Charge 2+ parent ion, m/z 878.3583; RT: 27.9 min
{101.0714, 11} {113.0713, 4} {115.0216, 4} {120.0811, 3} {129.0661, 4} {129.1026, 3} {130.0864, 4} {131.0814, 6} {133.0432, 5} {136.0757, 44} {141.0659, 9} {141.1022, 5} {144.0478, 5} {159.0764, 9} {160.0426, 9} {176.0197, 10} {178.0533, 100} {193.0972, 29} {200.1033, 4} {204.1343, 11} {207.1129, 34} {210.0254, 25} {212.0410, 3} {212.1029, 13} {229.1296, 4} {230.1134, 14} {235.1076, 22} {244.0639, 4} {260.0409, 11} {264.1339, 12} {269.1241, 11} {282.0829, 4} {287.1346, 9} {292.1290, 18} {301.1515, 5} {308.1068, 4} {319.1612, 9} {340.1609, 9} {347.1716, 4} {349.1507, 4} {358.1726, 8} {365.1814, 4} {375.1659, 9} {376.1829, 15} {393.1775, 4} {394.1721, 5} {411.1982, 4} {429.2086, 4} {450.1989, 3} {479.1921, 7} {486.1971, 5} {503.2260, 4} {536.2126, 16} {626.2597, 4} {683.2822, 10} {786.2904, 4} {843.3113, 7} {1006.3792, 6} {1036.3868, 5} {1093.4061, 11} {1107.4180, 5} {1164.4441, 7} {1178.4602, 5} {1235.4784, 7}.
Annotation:
m/z 319.1612: y2 +D[Carbamidomethyl]K
m/z 376.1829: y3 +G
m/z 536.2126: y4 +C[Carbamidomethyl]
m/z 683.2822: y5 +F
m/z 843.3113: y6 +C[Carbamidomethyl]
m/z 1006.3792: y7 +Y
m/z 1093.4061: y8 +S
m/z 1164.4441: y9 +A
m/z 1235.4784: y10 +A
m/z 235.1076: b2 +YA
m/z 292.1290: b3 +G
m/z 393.1775: b4 +T
m/z 129.1026: y1-H2O
m/z 130.0864: y1-NH3
m/z 301.1515: y2-H2O
m/z 358.1726: y3-H2O
m/z 375.1659: b4-H2O
m/z 503.2260: b5-H2O
m/z 207.1129: a2
m/z 264.1339: a3
m/z 365.1814: a4
m/z 212.1029: internal-AGT-H2O
m/z 230.1134: internal-AGT
m/z 269.1241: internal-GTQ-H2O
m/z 287.1346: internal-GTQ
m/z 101.0714: immonium Q
m/z 120.0811: immonium F
m/z 133.0432: immonium C(cam)
m/z 136.0757: immonium Y
Call: YAGTQAASYC[Carbamidomethyl]FC[Carbamidomethyl]GD[Carbamidomethyl]K [70%]; alternatively YAGTQAASYC[Carbamidomethyl]FC[Carbamidomethyl]GDK[Carbamidomethyl] [5%]; alternatively another sequence or form [25%]

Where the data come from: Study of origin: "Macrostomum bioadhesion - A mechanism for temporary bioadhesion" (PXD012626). Species sampled: Macrostomum lignano. Conditions of this sample: strain: DV1; material: adhesive footprints. Protease: trypsin. Instrument: Q Exactive; fragmentation: HCD.